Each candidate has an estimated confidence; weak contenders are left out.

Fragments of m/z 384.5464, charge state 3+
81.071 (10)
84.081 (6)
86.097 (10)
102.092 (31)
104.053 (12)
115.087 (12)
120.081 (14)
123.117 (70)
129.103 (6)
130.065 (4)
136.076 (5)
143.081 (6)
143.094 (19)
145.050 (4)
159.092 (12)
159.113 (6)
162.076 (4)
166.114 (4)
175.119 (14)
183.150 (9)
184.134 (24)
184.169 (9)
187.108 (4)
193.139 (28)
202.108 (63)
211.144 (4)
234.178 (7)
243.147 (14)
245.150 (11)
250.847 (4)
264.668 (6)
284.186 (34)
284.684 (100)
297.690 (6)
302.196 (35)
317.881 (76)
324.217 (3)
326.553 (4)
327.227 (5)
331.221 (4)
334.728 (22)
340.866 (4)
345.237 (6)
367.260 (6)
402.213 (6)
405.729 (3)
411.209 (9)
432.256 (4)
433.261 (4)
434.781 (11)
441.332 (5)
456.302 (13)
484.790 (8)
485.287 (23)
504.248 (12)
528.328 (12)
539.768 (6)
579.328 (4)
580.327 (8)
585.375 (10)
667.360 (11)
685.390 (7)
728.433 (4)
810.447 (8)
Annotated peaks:
84.081,Imm-K-NH3
86.097,Imm-L/I
104.053,Imm-M
120.081,Imm-F
175.119,y1
340.866,y9^3
405.729,y7^2
411.209,b4-H2O
810.447,y7
Top candidate: MPLSTTFAKR (weak, 60%)
Neutral mass: 1150.617 Da

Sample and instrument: The peptides come from proteins digested with trypsin. Instrument = Q Exactive HF-X; fragmentation = HCD.